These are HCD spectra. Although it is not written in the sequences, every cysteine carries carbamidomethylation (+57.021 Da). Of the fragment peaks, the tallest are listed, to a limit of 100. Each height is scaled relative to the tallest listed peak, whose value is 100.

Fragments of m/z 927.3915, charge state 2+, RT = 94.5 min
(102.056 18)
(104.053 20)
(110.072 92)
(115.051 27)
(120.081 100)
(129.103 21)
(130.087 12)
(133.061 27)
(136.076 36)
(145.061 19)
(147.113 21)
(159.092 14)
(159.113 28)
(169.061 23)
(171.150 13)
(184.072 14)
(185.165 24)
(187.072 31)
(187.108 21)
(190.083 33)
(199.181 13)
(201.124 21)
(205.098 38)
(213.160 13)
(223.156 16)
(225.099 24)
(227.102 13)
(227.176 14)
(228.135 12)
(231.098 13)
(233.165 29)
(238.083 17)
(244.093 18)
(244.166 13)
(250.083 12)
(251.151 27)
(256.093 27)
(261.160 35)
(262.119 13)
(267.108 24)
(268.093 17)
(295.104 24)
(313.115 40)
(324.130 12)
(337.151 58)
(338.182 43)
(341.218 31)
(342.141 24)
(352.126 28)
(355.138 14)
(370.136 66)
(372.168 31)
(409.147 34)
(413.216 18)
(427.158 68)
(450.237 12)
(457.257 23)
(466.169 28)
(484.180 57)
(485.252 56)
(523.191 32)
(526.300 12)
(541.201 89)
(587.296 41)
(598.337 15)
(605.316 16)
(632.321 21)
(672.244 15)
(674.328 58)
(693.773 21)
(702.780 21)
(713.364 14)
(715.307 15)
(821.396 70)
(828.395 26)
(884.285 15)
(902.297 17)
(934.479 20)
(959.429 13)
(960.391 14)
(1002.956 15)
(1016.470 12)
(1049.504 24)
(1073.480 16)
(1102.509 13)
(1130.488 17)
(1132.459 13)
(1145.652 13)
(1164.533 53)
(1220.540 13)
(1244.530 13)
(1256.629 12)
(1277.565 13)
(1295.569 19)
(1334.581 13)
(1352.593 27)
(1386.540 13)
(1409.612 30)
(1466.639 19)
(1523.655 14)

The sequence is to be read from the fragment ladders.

Taking the precursor at m/z 927.3915 with its charge of 2+, we get a neutral mass of 1852.768 Da.

y-ion ladder, read starting at the C-terminus, from H2O plus a proton (19.018):
y? 133.061: +114.043 = a mass that would fit N, or G + G
y? 190.083: +57.022 = G
y? 337.151: +147.068 = F
y? 450.237: +113.086 = L/I
y? 587.296: +137.059 = H
y? 674.328: +87.032 = S
y? 821.396: +147.068 = F
y? 934.479: +113.083 = L/I
y? 1049.504: +115.025 = D
y? 1164.533: +115.029 = D
y? 1295.569: +131.036 = M
y? 1352.593: +57.024 = G
y? 1409.612: +57.019 = G
y? 1466.639: +57.027 = G
y? 1523.655: +57.016 = G
Delta mass, final y ion to intact peptide (MH+): 330.12 = a stretch of undetermined residues

Partial sequence: <330.12>GGGGMDDLFSHLFG<114.043>. Mass does not tell L from I, so L stands for either.

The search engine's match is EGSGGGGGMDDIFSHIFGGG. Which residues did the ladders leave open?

330.12: EGSG, 330.118 by calculation
114.043: GG, 114.043 by calculation
Whole peptide: calculated 1852.769 Da, measured 1852.768.

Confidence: 0.99
Marked peaks: y2 at 133.061 | y3 at 190.083 | y4 at 337.151 | y5 at 450.237 | y6 at 587.296 | y7 at 674.328 | y8 at 821.396 | y9 at 934.479 | y10 at 1049.504 | y11 at 1164.533 | y12 at 1295.569 | y13 at 1352.593 | y14 at 1409.612 | y15 at 1466.639 | y16 at 1523.655 | b2 at 187.072 | b15++ at 702.780 | y2-H2O at 115.051 | y12-H2O at 1277.565 | y13-H2O at 1334.581 | b2-H2O at 169.061 | b3-H2O at 256.093 | b4-H2O at 313.115 | b5-H2O at 370.136 | b6-H2O at 427.158 | b7-H2O at 484.180 | b8-H2O at 541.201 | b9-H2O at 672.244 | b11-H2O at 902.297 | b15-H2O at 1386.540 | b15-H2O++ at 693.773 | a1 at 102.056 | internal GS at 145.061 | internal FG at 205.098 | internal HI-CO at 223.156 | internal SH at 225.099 | internal IF-CO at 233.165 | internal HI at 251.151 | internal IF at 261.160 | internal FGG at 262.119 | internal SHI at 338.182 | internal FSH at 372.168 | internal IFSH at 485.252 | imm M at 104.053 | imm H at 110.072 | imm F at 120.081